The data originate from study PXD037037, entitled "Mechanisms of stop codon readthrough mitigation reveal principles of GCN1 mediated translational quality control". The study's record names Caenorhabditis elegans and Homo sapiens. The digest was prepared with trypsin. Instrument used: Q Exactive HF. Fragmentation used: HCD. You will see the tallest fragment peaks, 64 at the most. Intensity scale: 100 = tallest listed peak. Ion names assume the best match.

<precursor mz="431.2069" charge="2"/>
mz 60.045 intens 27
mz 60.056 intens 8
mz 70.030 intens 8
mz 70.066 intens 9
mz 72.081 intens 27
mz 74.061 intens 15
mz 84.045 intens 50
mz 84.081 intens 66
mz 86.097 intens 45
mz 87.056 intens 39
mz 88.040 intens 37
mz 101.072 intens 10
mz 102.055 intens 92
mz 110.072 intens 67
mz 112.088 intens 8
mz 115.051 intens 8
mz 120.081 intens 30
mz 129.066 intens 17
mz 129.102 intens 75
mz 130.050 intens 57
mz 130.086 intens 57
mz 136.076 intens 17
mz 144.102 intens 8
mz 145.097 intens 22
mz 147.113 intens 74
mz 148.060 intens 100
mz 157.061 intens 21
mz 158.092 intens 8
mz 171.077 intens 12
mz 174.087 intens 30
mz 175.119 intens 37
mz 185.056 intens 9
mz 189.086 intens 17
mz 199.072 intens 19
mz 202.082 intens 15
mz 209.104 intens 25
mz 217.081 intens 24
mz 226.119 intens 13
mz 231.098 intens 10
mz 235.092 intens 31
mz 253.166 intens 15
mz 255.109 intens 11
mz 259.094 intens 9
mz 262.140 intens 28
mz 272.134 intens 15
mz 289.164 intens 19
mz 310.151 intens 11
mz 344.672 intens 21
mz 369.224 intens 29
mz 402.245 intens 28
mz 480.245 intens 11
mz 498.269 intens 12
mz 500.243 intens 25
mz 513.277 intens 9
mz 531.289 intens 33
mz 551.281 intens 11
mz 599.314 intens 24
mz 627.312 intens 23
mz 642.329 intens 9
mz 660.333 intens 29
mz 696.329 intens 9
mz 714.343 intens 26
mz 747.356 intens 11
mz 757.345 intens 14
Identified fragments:
mz,ion
60.05,immonium S
84.05,immonium E-H2O
86.10,immonium L/I
87.06,a(1)
102.06,immonium E
112.09,immonium R-NH3
158.09,y(1)-NH3
174.09,a(2)
175.12,y(1)
185.06,b(2)-NH3
202.08,b(2)
272.13,y(2)-NH3
289.16,y(2)
402.25,y(3)
513.28,y(4)-H2O
531.29,y(4)
642.33,y(5)-H2O
660.33,y(5)
747.36,y(6)
Putative peptide: NSEELNR
ID confidence: very strong
Runners-up: n/a
Modifications: none | Matched intensity: 31% | Cleavages seen: 6 of 6 | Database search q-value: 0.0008 | Protein match: Ubiquitin carboxyl-terminal hydrolase 14 (usp-14, Q17361) | Organism: Caenorhabditis elegans